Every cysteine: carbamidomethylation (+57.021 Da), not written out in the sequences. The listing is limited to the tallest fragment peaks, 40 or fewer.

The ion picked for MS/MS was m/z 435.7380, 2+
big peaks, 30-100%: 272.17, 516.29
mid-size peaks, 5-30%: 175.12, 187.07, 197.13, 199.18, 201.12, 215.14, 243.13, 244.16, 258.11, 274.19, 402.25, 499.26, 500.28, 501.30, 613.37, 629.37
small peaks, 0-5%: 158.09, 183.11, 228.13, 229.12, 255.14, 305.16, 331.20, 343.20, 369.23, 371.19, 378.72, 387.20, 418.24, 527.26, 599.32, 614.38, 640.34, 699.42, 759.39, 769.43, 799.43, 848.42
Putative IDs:
- AGEIIDPR - firm, 99%
Mods: none; Formula: C37H63N11O13; Monoisotopic mass: 869.4607 Da; Backbone bonds with an ion: 6 of 7; From protein: Aconitate hydratase A (aco, O67656); Protein positions: 407-414; Protein's organism: Aquifex aeolicus; Neutral mass: 869.461 Da; Termini: one end was not made by the enzyme
Marked peaks:
  175.12 y1
  272.17 y2
  387.20 y3
  500.28 y4
  613.37 y5
  799.43 y7
  258.11 b3
  371.19 b4
  158.09 y1-NH3
  255.14 y2-NH3
  343.20 a4
  187.07 int. GE
  201.12 int. ID-CO
  215.14 int. EI-CO
  229.12 int. ID
  243.13 int. EI

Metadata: The sample material stems from Aquifex aeolicus. Experimental condition: strain: VF5; material: cells; medium: SME mineral medium with thiosulfate under H2/CO2; time: late exponential phase; extract: total protein extract (5% SDS), S-Trap digestion. Digestion enzyme: trypsin. Run on Q Exactive, fragmented with HCD.